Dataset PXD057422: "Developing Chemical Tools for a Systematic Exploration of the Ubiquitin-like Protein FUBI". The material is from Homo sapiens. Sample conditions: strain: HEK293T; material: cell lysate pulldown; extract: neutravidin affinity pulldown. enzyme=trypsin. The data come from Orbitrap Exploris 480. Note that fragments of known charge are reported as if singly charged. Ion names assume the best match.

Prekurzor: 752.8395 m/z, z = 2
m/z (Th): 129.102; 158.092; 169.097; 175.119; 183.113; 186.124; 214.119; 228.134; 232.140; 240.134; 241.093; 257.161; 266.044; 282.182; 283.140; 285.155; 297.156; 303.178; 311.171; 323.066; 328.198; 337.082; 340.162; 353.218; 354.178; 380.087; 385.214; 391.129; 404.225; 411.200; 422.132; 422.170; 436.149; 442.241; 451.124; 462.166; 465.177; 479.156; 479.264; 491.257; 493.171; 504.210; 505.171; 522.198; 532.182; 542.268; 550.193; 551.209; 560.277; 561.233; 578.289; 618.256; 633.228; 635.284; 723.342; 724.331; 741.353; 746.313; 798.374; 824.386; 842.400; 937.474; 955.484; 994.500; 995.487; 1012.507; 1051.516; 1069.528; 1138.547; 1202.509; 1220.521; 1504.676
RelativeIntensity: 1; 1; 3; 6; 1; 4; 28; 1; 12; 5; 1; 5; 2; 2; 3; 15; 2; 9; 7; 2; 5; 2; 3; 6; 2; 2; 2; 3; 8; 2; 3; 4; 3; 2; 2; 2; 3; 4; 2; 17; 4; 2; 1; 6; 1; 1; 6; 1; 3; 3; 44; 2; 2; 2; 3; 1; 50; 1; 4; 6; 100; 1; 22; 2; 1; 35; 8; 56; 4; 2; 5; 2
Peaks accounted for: 158.092 (y1-NH3) | 175.119 (y1) | 186.124 (a3) | 214.119 (b3) | 228.134 (int(GVA)) | 232.140 (y2) | 257.161 (a4) | 266.044 (int(C(+47.98)GG)) | 285.155 (b4) | 303.178 (y3) | 337.082 (int(AC(+47.98)GG)) | 404.225 (y4) | 436.149 (b5) | 465.177 (a6) | 491.257 (y5) | 493.171 (b6) | 522.198 (a7) | 532.182 (b7-H2O) | 550.193 (b7) | 560.277 (y6-H2O) | 578.289 (y6) | 723.342 (y7-H2O) | 724.331 (y15²⁺) | 741.353 (y7) | 746.313 (b9-H2O) | 824.386 (y8-H2O) | 842.400 (y8) | 937.474 (y9-H2O) | 955.484 (y9) | 994.500 (y10-H2O) | 995.487 (y10-NH3) | 1012.507 (y10) | 1051.516 (y11-H2O) | 1069.528 (y11) | 1202.509 (b13) | 1220.521 (y12) | 1504.676 (precursor)
Peptide: GGVAC(+47.98)GGLTYSSTAGR (prob. 0.90)
Modifications: trioxidation on C5
Elemental formula: C59H97N19O25S
Calculated monoisotopic mass: 1503.6624 Da
Error: +1.4 ppm
Explained intensity: 84%
Stretches of unproven order: G2-V3